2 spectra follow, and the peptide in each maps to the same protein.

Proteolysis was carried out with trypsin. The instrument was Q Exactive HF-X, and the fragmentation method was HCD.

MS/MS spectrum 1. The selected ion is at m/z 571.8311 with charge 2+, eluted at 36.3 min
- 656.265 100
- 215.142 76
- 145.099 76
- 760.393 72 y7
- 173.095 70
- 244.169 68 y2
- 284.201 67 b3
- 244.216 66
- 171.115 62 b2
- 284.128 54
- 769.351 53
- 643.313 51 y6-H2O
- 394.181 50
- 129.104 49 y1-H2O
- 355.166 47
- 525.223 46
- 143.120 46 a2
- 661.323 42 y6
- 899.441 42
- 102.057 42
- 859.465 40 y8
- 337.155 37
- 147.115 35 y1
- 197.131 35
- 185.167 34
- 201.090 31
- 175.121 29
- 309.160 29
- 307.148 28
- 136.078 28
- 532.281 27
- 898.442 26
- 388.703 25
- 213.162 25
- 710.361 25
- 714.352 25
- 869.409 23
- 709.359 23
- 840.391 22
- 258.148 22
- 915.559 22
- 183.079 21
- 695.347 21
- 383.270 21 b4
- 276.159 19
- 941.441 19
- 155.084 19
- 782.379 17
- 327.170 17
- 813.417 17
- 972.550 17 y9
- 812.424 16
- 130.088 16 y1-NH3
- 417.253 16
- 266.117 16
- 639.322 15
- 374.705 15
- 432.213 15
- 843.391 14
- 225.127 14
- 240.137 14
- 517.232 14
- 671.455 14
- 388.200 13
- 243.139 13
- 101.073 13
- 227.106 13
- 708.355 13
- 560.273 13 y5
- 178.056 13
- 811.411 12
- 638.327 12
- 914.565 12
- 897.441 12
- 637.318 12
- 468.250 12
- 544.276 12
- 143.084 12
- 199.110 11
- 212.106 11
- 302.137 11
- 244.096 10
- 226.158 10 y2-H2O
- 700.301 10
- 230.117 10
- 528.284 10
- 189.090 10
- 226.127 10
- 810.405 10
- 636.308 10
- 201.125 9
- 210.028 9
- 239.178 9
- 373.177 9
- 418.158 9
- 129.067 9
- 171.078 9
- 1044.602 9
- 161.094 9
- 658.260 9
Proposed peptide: AVLVVTSNDPK
Probability: 99%
Could also be: none found
Likely co-fragmented peptide: EATAIMMSC[+57.0215]K/2 at m/z 571.26, with b2 = 201.090 | b3 = 302.137 | y2 = 307.148 | b4 = 373.177 | y3 = 394.181 | y4 = 525.223 | y5 = 656.265 | y6 = 769.351 | y7 = 840.391 | y8 = 941.441

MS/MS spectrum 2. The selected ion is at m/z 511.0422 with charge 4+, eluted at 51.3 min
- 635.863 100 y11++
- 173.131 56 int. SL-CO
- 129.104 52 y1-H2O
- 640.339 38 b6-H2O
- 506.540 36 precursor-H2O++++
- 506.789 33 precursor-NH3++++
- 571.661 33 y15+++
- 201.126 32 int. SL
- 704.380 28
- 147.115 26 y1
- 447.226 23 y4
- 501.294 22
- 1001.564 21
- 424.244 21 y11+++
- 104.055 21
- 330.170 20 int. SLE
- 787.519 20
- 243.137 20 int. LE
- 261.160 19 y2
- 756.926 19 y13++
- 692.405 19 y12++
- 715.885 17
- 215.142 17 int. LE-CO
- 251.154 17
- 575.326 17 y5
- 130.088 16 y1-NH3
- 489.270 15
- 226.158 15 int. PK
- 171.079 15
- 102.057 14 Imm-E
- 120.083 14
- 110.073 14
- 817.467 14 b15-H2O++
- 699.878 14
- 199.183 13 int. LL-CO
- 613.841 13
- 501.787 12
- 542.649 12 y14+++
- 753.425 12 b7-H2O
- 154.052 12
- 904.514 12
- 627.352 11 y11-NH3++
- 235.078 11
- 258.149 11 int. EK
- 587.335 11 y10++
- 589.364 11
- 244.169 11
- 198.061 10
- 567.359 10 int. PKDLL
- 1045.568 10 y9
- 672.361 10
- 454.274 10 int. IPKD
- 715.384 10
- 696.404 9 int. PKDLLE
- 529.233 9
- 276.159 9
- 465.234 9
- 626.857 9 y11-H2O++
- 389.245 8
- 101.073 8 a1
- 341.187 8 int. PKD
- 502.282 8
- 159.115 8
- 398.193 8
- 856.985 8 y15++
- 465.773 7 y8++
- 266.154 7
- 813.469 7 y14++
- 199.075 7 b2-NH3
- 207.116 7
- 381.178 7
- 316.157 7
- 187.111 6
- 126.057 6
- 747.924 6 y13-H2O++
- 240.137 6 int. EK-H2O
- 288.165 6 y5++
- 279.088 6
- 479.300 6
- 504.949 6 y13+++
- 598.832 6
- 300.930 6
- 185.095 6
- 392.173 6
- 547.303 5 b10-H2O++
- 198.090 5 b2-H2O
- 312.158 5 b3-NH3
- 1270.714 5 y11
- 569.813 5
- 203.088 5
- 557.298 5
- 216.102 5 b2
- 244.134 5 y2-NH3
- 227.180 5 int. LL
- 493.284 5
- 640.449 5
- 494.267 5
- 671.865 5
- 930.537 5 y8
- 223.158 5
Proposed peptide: QSLSLEIPKDLLEKGENK
Probability: 99%
Could also be: none found

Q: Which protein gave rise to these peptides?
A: Cellulose synthase (CKN69_04575, A0A7Z8CZB3, Carnobacterium divergens).

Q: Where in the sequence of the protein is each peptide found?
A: QSLSLEIPKDLLEKGENK (110-127), AVLVVTSNDPK (279-289).

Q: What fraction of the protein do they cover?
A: Of 697 residues, they cover 29 (4%).